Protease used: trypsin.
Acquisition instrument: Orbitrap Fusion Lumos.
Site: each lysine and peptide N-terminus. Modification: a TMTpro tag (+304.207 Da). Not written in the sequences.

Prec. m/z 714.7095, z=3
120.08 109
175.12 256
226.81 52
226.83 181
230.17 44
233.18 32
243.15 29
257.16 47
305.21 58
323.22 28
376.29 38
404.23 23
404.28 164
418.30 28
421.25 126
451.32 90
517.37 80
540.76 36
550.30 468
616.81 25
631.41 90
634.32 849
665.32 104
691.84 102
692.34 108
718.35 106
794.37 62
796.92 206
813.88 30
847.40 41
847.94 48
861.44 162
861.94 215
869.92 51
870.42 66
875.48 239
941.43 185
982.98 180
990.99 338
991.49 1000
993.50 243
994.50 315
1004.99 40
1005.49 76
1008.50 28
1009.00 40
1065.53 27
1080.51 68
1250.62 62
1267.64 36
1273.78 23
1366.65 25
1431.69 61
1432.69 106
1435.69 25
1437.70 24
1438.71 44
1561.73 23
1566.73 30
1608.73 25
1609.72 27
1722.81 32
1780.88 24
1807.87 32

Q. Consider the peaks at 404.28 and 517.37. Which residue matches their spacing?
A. Observed difference: 113.09. Matching residue: leucine or isoleucine (L/I). Residue mass: 113.08.

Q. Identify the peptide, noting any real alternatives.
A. VLNEDGLRFEDEFVR
Conf.: 99%

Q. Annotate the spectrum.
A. y(10)++ at 634.32; y(4) at 550.30; y(1) at 175.12; b(5) at 875.48; b(12)++ isotope at 861.94; b(11)++ at 796.92; y(7) at 941.43; b(1) at 404.28; b(12)++ at 861.44; y(3) at 421.25; imm F at 120.08; y(11)++ isotope at 692.34; y(5) at 665.32; y(11)++ at 691.84; b(3) at 631.41; b(2) at 517.37; y(8)-NH3 at 1080.51; y(14)++ isotope at 870.42; y(10)-NH3 at 1250.62; y(6) at 794.37; cleaved tag at 305.21; y(14)++ at 869.92; y(2)-NH3 at 257.16; a(1) at 376.29; y(10) at 1267.64; y(8)-NH3++ at 540.76; y(13)-NH3 at 1608.73; y(3)-NH3 at 404.23

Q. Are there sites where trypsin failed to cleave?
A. The enzyme failed to cut after R8, giving a count of 1.

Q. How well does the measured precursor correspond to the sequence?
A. A theoretical m/z of 714.7099 puts the error at -0.5 ppm.